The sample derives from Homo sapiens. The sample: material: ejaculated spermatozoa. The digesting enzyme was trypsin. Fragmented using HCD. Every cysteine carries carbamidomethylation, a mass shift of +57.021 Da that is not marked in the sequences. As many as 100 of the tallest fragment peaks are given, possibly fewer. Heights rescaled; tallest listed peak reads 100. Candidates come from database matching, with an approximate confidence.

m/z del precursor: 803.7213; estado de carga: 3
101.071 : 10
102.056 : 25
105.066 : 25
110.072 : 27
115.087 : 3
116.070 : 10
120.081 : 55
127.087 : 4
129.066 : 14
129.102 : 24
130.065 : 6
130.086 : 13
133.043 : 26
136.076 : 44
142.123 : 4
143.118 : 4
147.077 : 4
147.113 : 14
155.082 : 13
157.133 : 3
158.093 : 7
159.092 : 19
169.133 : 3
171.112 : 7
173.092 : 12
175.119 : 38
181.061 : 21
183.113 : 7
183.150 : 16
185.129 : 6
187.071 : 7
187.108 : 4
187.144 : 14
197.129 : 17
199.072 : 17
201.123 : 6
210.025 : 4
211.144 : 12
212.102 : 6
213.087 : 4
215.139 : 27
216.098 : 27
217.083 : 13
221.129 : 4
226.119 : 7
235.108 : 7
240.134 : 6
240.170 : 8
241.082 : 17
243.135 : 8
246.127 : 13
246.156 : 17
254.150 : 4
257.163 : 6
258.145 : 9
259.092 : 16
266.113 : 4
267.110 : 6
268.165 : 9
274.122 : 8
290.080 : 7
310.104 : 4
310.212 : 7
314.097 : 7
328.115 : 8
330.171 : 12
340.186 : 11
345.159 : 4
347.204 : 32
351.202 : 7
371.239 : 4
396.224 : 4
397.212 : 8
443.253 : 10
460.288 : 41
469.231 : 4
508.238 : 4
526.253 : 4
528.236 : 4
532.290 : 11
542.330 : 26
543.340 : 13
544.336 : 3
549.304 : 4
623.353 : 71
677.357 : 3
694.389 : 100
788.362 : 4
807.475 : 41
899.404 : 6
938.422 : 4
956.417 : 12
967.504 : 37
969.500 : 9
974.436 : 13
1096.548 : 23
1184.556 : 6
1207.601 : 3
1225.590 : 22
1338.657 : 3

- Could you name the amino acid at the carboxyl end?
  Arginine, R.

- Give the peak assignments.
  175.119 -> y1 | 246.156 -> y2 | 347.204 -> y3 | 460.288 -> y4 | 623.353 -> y5 | 694.389 -> y6 | 807.475 -> y7 | 967.504 -> y8 | 1096.548 -> y9 | 1225.590 -> y10 | 215.139 -> b2 | 443.253 -> b4 | 788.362 -> b7 | 974.436 -> b9 | 158.093 -> y1-NH3 | 677.357 -> y6-NH3 | 197.129 -> b2-H2O | 310.212 -> b3-H2O | 899.404 -> b8-H2O | 956.417 -> b9-H2O | 187.144 -> a2 | 127.087 -> internal-GP-CO | 155.082 -> internal-GP | 157.133 -> internal-LA-CO | 173.092 -> internal-TA | 183.150 -> internal-PL-CO | 185.129 -> internal-LA | 187.071 -> internal-EG | 199.072 -> internal-SE-H2O | 211.144 -> internal-PL | 217.083 -> internal-SE | 235.108 -> internal-AY | 241.082 -> internal-EE-H2O | 243.135 -> internal-LE | 246.127 -> internal-CL-CO | 259.092 -> internal-EE | 268.165 -> internal-GPL | 274.122 -> internal-CL | 290.080 -> internal-EC | 340.186 -> internal-PLE | 345.159 -> internal-CLA | 469.231 -> internal-PLEE | 102.056 -> immonium E | 133.043 -> immonium C(cam) | 136.076 -> immonium Y

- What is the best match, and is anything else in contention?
  1) LTLDSEEEGPLEECLAYLTAR 99%